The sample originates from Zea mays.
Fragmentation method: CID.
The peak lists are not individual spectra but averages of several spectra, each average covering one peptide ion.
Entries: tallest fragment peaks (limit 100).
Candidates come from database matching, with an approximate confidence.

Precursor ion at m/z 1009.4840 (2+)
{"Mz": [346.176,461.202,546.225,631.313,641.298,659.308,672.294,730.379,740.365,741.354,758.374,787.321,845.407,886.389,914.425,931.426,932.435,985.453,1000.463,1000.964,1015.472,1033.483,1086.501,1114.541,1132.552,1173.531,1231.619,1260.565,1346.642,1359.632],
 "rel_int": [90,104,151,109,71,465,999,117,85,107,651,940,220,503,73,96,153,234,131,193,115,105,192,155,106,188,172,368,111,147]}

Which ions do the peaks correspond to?
346.176: y3 +GNR, 461.202: y4 +N[+0.9840], 672.294: y6 +PN, 787.321: y7 +D, 886.389: y8 +V, 985.453: y9 +V, 1086.501: y10 +T, 1173.531: y11 +S, 1260.565: y12 +S, 1359.632: y13 +V, 931.426: y17(2+), 546.225: b5, 659.308: b6 +L, 758.374: b7 +V, 845.407: b8 +S, 932.435: b9 +S, 1033.483: b10 +T, 1132.552: b11 +V, 1231.619: b12 +V, 1346.642: b13 +D, 641.298: b6-18, 740.365: b7-18, 741.354: b7-17, 914.425: b9-18, 1015.472: b10-18, 1114.541: b11-18, 631.313: a6, 730.379: a7, 1000.463: p-18(2+), 1000.964: p-17(2+)

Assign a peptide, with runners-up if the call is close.
GVTC[+57.0215]QLVSSTVVDPNN[+0.9840]GNR - 90%